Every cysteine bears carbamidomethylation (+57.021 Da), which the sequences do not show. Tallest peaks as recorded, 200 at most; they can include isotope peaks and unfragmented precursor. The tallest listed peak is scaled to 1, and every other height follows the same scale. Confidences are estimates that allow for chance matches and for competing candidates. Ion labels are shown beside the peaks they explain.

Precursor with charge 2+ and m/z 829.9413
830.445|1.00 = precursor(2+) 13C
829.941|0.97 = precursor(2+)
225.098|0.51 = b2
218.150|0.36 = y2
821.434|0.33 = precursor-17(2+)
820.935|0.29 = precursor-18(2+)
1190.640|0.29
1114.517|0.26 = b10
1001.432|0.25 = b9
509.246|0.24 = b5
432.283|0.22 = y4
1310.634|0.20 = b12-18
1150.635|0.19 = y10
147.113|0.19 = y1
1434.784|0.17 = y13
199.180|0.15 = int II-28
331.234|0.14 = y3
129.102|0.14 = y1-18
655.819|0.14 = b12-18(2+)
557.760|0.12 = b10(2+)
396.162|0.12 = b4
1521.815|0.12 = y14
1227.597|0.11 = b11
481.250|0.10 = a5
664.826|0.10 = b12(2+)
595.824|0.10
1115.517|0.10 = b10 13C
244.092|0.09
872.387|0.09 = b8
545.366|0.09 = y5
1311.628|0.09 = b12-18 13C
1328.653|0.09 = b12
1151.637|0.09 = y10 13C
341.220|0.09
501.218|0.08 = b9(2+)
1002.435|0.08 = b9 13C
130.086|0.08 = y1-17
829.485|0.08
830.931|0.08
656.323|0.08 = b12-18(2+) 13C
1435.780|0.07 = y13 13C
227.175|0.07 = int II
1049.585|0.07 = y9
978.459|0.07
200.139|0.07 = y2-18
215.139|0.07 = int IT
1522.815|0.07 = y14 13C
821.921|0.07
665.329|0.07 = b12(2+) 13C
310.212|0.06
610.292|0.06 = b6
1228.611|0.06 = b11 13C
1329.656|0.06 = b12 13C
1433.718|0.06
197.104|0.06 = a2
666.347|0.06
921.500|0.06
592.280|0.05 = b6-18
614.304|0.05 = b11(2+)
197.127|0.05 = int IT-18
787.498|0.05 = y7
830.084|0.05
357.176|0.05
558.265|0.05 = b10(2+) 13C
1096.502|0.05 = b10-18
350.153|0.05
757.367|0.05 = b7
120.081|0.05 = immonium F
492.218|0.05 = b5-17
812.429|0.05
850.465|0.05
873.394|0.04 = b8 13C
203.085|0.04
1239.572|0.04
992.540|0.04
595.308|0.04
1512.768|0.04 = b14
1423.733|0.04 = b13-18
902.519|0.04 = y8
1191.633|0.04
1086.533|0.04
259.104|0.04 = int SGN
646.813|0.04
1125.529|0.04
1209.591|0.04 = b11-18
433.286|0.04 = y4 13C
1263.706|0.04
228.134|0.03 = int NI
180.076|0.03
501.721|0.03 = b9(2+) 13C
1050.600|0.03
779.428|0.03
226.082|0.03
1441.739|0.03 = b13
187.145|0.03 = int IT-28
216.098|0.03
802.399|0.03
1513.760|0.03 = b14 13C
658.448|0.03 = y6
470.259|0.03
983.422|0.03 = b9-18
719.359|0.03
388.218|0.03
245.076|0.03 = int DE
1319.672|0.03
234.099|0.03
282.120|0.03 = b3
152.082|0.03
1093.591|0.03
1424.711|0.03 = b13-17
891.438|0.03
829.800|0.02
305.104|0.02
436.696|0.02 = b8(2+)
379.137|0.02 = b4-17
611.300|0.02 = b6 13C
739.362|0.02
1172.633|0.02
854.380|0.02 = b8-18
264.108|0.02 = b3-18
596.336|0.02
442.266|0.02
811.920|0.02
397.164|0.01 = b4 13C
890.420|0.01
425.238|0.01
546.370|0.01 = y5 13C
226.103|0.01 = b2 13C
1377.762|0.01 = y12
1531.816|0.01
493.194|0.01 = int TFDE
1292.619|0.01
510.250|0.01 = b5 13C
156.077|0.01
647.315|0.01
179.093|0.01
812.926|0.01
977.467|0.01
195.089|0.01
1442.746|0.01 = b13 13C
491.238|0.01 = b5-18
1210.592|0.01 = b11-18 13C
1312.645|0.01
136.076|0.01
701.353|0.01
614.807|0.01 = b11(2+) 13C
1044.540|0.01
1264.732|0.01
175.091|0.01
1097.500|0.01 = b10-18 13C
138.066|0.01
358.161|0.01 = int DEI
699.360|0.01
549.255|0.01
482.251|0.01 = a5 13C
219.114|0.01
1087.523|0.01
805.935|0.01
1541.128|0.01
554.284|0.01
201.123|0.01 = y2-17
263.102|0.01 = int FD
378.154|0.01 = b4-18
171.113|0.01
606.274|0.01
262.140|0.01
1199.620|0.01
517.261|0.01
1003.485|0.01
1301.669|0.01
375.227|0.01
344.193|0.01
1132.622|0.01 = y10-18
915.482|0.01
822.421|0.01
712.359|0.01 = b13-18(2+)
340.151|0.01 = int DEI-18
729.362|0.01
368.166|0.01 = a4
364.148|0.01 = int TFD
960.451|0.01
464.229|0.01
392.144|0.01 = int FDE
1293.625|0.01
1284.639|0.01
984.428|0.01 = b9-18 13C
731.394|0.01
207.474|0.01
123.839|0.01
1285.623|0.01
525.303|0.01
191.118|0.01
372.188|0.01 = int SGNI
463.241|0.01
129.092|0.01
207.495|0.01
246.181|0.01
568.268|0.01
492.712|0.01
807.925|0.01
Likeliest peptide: HSGNITFDEIITIAK
Confidence: almost certain, 99%
Formula: C74H119N19O24
Calculated mass: 1657.8675 Da
Mass error: +0.3 ppm
Bonds covered: 14 of 14
From protein: Large ribosomal subunit protein uL11 (PSYICH_LOCUS11507, A0A9P0D3H5)
Protein's organism: Psylliodes chrysocephalus
Neutral mass: 1657.868 Da
Order taken from the database: none

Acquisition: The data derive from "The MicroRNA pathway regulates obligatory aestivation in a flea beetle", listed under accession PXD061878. Source species: Psylliodes chrysocephalus. Sample conditions: material: whole body, adult females (pool of 4). Proteins were digested with trypsin. Which instrument and fragmentation? Q Exactive and HCD.